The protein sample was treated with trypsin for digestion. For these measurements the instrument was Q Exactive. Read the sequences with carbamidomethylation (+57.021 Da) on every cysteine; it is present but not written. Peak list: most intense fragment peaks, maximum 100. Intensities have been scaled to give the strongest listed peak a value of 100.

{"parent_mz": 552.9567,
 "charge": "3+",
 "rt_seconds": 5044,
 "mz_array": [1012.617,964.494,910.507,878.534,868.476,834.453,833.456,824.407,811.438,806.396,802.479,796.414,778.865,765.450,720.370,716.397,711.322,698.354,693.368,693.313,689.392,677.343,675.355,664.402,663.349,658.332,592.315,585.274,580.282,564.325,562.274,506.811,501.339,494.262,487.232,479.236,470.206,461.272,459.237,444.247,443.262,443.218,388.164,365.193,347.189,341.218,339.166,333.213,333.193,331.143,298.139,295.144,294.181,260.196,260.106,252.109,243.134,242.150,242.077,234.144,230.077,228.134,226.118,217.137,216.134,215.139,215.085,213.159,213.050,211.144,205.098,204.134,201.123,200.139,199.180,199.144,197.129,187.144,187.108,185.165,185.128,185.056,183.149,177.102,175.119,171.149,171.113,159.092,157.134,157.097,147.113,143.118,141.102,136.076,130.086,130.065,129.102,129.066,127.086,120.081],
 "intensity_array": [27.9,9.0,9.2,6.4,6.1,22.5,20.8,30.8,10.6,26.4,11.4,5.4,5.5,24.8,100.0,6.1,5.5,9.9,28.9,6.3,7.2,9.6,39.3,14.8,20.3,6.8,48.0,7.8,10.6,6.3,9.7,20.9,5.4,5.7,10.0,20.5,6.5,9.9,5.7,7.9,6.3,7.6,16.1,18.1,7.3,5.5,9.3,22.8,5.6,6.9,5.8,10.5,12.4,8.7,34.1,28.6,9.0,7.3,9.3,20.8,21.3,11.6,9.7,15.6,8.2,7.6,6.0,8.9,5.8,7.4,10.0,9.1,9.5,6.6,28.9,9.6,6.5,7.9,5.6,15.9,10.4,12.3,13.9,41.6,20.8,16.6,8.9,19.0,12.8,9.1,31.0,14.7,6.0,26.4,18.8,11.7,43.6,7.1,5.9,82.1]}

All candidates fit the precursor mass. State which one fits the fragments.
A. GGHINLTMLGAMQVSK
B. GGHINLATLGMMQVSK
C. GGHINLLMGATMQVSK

Option A.

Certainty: very high, 99%
Fragment assignments: 129.102 -> y1-H2O+, 130.086 -> y1-NH3+, 147.113 -> y1+, 216.134 -> y2-H2O+, 234.144 -> y2+, 242.150 -> internal-LGA, 252.109 -> b3+, 260.106 -> internal-GAM, 331.143 -> internal-AMQ, 333.213 -> y3+, 341.218 -> internal-INL, 347.189 -> b7++, 365.193 -> b4+, 388.164 -> internal-GAMQ, 443.262 -> y4-H2O+, 444.247 -> y4-NH3+, 461.272 -> y4+, 479.236 -> b5+, 564.325 -> a6+, 592.315 -> b6+, 663.349 -> y6+, 675.355 -> b7-H2O+, 693.368 -> b7+, 720.370 -> y7+, 796.414 -> a8+, 806.396 -> b8-H2O+, 824.407 -> b8+, 833.456 -> y8+, 964.494 -> y9+